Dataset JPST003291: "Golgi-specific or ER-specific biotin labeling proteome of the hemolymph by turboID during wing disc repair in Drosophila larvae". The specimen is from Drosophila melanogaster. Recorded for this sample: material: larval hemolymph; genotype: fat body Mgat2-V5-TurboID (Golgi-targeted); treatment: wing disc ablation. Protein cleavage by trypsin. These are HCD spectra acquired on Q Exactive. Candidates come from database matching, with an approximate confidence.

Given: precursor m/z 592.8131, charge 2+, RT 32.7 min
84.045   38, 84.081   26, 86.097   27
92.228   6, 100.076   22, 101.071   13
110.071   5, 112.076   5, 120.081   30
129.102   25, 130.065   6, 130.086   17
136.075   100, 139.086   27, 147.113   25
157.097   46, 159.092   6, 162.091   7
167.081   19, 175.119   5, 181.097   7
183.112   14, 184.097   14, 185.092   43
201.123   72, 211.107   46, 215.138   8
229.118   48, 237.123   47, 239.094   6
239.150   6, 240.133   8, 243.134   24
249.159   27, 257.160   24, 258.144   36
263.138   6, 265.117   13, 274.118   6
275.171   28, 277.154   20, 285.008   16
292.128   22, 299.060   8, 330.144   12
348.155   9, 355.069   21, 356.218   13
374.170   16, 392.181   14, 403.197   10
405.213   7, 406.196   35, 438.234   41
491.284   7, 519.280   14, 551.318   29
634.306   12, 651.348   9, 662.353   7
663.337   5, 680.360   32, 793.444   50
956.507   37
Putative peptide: (+26)-TTYLELYQK
Certainty: 0.85
Mods: an acetaldehyde adduct on the N-terminus | Explained intensity: 74% | Protein: Larval serum protein 2 (Lsp2, Q24388) | Location: 579-587 | Observed mass: 1183.612 Da
Ions assigned:
84.045   38 "immonium E-H2O", 84.081   26 "immonium K-NH3", 86.097   27 "immonium L/I"
92.228   6 "?", 100.076   22 "a1", 101.071   13 "immonium Q"
110.071   5 "?", 112.076   5 "?", 120.081   30 "?"
129.102   25 "y1-H2O", 130.065   6 "?", 130.086   17 "y1-NH3"
136.075   100 "immonium Y", 139.086   27 "?", 147.113   25 "y1"
157.097   46 "?", 159.092   6 "?", 162.091   7 "?"
167.081   19 "?", 175.119   5 "?", 181.097   7 "?"
183.112   14 "?", 184.097   14 "?", 185.092   43 "?"
201.123   72 "a2", 211.107   46 "b2-H2O", 215.138   8 "internal LE-CO"
229.118   48 "b2", 237.123   47 "internal TY-CO", 239.094   6 "?"
239.150   6 "?", 240.133   8 "?", 243.134   24 "internal LE"
249.159   27 "internal YL-CO", 257.160   24 "y2-H2O", 258.144   36 "y2-NH3"
263.138   6 "?", 265.117   13 "internal TY", 274.118   6 "?"
275.171   28 "y2", 277.154   20 "internal YL", 285.008   16 "?"
292.128   22 "internal YQ", 299.060   8 "?", 330.144   12 "?"
348.155   9 "?", 355.069   21 "?", 356.218   13 "internal LEL"
374.170   16 "b3-H2O", 392.181   14 "b3", 403.197   10 "?"
405.213   7 "internal LYQ", 406.196   35 "internal YLE", 438.234   41 "y3"
491.284   7 "?", 519.280   14 "internal YLEL", 551.318   29 "y4"
634.306   12 "b5", 651.348   9 "?", 662.353   7 "y5-H2O"
663.337   5 "y5-NH3", 680.360   32 "y5", 793.444   50 "y6"
956.507   37 "y7"